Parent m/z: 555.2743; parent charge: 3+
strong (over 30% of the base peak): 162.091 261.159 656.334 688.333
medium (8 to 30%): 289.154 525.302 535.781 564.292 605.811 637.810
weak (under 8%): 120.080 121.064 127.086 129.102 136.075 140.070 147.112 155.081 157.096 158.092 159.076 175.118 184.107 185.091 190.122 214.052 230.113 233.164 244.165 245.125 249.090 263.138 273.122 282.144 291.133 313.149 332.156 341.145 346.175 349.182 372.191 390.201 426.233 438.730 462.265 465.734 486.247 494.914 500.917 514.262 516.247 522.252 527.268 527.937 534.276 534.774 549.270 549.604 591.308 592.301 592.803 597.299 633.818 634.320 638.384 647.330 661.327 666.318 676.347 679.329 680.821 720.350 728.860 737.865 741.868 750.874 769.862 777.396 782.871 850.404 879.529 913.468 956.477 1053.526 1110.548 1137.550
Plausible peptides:
1. (+26)-VYTM(ox)GPPREELSSR (0.80)
2. other (0.20)
Neutral mass: 1662.801 Da
Peak identities: 656.334 (y12-CH4SO++); 261.159 (a2); 688.333 (y12++); 564.292 (y10++); 605.811 (y11-CH4SO++); 289.154 (b2); 637.810 (y11++); 535.781 (y9++); 175.118 (y1); 737.865 (y13-CH4SO++); 462.265 (y4); 527.268 (y9-NH3++); 956.477 (y8-NH3); 136.075 (imm(Y)); 1110.548 (y10-NH3); 549.604 (precursor-H2O+++ M+1); 720.350 (y6); 390.201 (b3); 679.329 (y12-H2O++); 549.270 (precursor-H2O+++); 591.308 (y5); 372.191 (b3-H2O); 245.125 (y2-NH3); 127.086 (GP-CO internal); 769.862 (y13++); 158.092 (y1-NH3); 349.182 (y3); 1053.526 (y9-NH3); 249.090 (TM(ox) internal); 332.156 (y3-NH3); 155.081 (GP internal); 438.730 (y7++)

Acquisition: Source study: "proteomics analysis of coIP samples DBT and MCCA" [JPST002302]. The sample analysed here came from Mus musculus. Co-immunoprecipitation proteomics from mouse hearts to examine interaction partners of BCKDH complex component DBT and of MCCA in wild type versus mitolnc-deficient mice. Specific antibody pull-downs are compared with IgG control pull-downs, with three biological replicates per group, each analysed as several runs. Conditions of this sample: treatment: anti-DBT antibody pull-down. Peptides were generated by digestion with trypsin. Fragmentation by HCD; spectra measured on Q Exactive.